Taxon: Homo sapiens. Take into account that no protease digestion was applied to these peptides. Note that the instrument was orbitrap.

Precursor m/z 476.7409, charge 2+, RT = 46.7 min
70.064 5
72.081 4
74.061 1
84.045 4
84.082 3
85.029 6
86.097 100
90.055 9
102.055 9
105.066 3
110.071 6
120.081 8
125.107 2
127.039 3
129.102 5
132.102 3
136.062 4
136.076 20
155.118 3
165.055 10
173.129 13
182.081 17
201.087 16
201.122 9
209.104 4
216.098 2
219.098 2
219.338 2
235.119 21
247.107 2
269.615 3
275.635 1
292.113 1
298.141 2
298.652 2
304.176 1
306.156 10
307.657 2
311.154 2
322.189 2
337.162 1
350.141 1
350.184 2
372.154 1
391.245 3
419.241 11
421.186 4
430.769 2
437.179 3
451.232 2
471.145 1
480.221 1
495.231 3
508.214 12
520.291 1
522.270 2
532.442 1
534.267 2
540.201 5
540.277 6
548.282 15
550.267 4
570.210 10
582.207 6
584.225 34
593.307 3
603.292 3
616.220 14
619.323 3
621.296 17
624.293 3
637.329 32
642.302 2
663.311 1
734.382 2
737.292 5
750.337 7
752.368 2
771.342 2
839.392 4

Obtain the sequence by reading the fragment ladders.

Neutral mass 951.467 Da (precursor m/z 476.7409, 2+).

y series, C-terminal end first, starting from the mass of water plus a proton (19.018):
y1 90.055: +71.037 = A
y2 219.098: +129.043 = E
y ion 540.277: +321.179 = an unresolved gap
y ion 637.329: +97.052 = P
y ion 752.368: +115.039 = D
y ion 839.392: +87.024 = S
Difference between MH+ and the last y ion: 113.08 = L/I

b fragments, read from the N-terminus, starting with one proton (1.007):
b2 201.122: +200.115 = maybe L/I + S, or T + V; order not shown
b ion 550.267: +349.145 = maybe W + Y; order not shown
b ion 621.296: +71.029 = A
b ion 734.382: +113.086 = L/I
Step from the final b ion to the whole peptide (MH+ - H2O): 200.08 = maybe A + E; order not shown

Joining the ladders at b 550.267 and y 540.277: 137.06 = H

The sequence assigned to this spectrum is LSDPHAIEA, and its computed mass is 951.466 Da. The ladders do not distinguish L from I.

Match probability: 99%
Ions assigned: 70.064 imm P, 84.045 imm E-H2O, 86.097 imm L/I, 90.055 y1, 102.055 imm E, 110.071 imm H, 173.129 a2, 201.087 y2-H2O, 201.122 b2, 209.104 internal HA, 219.098 y2, 235.119 internal PH, 275.635 b5^2, 298.141 b3-H2O, 306.156 internal PHA, 311.154 b6^2, 322.189 internal HAI, 419.241 internal PHAI, 421.186 internal DPHA, 437.179 internal SDPH, 451.232 internal HAIE, 522.270 y5-H2O, 540.277 y5, 548.282 internal PHAIE, 550.267 b5, 593.307 a6, 603.292 b6-H2O, 619.323 y6-H2O, 621.296 b6, 637.329 y6, 734.382 b7, 752.368 y7, 839.392 y8